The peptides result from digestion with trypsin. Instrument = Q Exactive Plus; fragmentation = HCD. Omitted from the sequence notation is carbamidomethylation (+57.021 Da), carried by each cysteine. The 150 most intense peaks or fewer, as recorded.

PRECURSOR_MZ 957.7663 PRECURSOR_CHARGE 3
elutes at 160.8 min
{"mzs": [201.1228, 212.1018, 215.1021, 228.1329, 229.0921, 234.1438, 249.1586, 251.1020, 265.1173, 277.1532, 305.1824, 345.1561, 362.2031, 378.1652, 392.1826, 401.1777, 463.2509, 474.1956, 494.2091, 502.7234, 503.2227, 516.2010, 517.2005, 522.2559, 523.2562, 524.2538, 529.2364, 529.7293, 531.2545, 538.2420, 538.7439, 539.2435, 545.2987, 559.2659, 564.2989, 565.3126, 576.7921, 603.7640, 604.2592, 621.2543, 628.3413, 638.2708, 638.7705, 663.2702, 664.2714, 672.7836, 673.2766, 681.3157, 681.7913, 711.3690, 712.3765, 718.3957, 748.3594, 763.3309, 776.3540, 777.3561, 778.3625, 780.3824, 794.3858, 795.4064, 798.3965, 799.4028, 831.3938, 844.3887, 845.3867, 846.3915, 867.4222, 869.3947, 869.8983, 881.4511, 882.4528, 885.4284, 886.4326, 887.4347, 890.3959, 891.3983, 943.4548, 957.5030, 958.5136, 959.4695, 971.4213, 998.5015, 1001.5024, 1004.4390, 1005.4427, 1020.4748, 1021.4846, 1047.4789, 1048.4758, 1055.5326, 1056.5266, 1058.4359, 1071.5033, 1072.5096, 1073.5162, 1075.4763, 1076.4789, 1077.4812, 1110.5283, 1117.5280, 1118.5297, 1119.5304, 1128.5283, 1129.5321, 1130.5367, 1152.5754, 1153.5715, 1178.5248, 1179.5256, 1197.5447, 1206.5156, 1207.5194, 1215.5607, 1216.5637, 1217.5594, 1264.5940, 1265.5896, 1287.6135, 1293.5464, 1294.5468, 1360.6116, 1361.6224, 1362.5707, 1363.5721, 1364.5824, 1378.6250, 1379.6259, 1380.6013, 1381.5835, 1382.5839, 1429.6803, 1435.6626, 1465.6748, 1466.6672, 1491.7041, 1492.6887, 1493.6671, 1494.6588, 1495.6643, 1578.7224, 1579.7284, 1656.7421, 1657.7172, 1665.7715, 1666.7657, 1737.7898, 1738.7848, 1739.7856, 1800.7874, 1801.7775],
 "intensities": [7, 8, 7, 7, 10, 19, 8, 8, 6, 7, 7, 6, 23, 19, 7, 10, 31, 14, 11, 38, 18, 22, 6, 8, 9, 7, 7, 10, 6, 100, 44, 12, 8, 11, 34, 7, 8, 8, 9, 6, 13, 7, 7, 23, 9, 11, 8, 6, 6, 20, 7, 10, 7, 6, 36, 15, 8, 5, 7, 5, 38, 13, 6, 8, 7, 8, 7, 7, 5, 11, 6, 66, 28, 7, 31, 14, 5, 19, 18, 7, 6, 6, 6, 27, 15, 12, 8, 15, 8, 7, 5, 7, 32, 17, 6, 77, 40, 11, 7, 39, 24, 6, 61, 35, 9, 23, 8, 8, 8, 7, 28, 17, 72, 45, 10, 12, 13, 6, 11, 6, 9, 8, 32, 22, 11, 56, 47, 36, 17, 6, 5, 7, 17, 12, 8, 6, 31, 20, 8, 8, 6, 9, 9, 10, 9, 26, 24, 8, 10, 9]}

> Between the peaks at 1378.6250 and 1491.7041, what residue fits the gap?
Between the peaks lies a gap of 113.0791, matching leucine or isoleucine (L/I), for which the residue mass is 113.0841.

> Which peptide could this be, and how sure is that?
REDDFLNNAMSSLYSGWSSFTTGASK - 99%

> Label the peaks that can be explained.
y2 +SK at 234.1438, y3 +A at 305.1824, y4 +G at 362.2031, y5 +T at 463.2509, y6 +T at 564.2989, y7 +F at 711.3690, y8 +S at 798.3965, y9 +S at 885.4284, y10 +W at 1071.5033, y11 +G at 1128.5283, y12 +S at 1215.5607, y13 +Y at 1378.6250, y14 +L at 1491.7041, y15 +S at 1578.7224, y16 +S at 1665.7715, b3 +RED at 401.1777, b4 +D at 516.2010, b5 +F at 663.2702, b6 +L at 776.3540, b7 +N at 890.3959, b8 +N at 1004.4390, b8++ at 502.7234, b9 +A at 1075.4763, b9++ at 538.2420, b10 +M at 1206.5156, b10++ at 603.7640, b11 +S at 1293.5464, b13 +SL at 1493.6671, b14 +Y at 1656.7421, b16 +SG at 1800.7874, y8-H2O at 780.3824, y9-H2O at 867.4222, y11-H2O at 1110.5283, y12-H2O at 1197.5447, y13-H2O at 1360.6116, b8-NH3++ at 494.2091, b9-H2O++ at 529.2364, b9-NH3++ at 529.7293, b11-H2O++ at 638.2708, b11-NH3++ at 638.7705, b12-H2O at 1362.5707, b12-H2O++ at 681.7913, a6 at 748.3594, a9 at 1047.4789, a10 at 1178.5248, a13 at 1465.6748, int. SL at 201.1228, int. LN at 228.1329, int. NN at 229.0921, int. LY-CO at 249.1586, int. YS at 251.1020, int. LY at 277.1532, b8++ isotope at 503.2227, b4 isotope at 517.2005, b9++ isotope at 538.7439, b9++ 2nd isotope at 539.2435, b5 isotope at 664.2714, y7 isotope at 712.3765, b6 isotope at 777.3561, b6 2nd isotope at 778.3625, y8 isotope at 799.4028, y9 isotope at 886.4326, y9 2nd isotope at 887.4347, b7 isotope at 891.3983, b8 isotope at 1005.4427, a9 isotope at 1048.4758, y10 isotope at 1072.5096, y10 2nd isotope at 1073.5162, b9 isotope at 1076.4789, b9 2nd isotope at 1077.4812, y11 isotope at 1129.5321, y11 2nd isotope at 1130.5367, a10 isotope at 1179.5256, b10 isotope at 1207.5194, y12 isotope at 1216.5637, y12 2nd isotope at 1217.5594, b11 isotope at 1294.5468, y13-H2O isotope at 1361.6224, b12-H2O isotope at 1363.5721, b12-H2O 2nd isotope at 1364.5824, y13 isotope at 1379.6259, a13 isotope at 1466.6672, b13 isotope at 1494.6588, b13 2nd isotope at 1495.6643, y15 isotope at 1579.7284, y16 isotope at 1666.7657, b16 isotope at 1801.7775

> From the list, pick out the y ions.
y2, y3, y4, y5, y6, y7, y8, y9, y10, y11, y12, y13, y14, y15 and y16.

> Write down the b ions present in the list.
b3, b4, b5, b6, b7, b8, b9, b10, b11, b13, b14 and b16.